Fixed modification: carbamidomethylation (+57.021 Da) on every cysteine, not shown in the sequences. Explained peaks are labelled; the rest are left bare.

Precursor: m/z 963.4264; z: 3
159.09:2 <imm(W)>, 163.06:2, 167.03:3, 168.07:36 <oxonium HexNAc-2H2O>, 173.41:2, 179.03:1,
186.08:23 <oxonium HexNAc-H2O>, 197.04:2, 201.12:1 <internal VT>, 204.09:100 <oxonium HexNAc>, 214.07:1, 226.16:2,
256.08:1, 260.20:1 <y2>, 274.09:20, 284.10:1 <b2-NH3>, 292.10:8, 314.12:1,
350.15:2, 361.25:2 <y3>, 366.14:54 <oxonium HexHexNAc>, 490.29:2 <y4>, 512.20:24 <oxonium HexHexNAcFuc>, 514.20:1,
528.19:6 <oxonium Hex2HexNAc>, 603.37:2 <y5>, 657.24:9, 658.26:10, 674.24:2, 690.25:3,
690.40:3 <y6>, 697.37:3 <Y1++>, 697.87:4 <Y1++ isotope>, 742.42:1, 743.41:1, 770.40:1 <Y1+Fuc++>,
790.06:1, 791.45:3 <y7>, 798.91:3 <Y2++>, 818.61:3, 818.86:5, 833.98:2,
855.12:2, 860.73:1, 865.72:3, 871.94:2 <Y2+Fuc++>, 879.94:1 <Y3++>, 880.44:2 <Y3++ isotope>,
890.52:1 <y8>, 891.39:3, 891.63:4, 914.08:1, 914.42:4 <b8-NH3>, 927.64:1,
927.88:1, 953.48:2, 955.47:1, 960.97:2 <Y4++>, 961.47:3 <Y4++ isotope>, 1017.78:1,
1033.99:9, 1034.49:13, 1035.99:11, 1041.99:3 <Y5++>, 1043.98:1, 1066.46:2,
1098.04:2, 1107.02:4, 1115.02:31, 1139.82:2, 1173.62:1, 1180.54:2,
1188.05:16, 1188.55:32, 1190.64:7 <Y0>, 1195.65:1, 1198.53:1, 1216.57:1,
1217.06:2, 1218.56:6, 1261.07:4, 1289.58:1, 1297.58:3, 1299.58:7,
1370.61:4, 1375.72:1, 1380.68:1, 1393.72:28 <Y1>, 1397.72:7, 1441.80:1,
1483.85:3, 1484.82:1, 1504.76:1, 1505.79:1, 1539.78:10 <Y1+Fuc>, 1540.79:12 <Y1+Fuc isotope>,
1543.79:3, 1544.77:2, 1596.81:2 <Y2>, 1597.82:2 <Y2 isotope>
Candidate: WNVTSLETLK, glycosylated (about 1696 Da of glycan, composition uncertain), taking the precursor as the M+2 isotope peak
Confidence: highly likely, 90%
Could also be: nothing close

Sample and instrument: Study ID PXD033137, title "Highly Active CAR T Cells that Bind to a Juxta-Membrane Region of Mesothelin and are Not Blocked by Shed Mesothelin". In terms of species, the sample is from Homo sapiens. The sample was digested using trypsin. Which instrument? Orbitrap Fusion.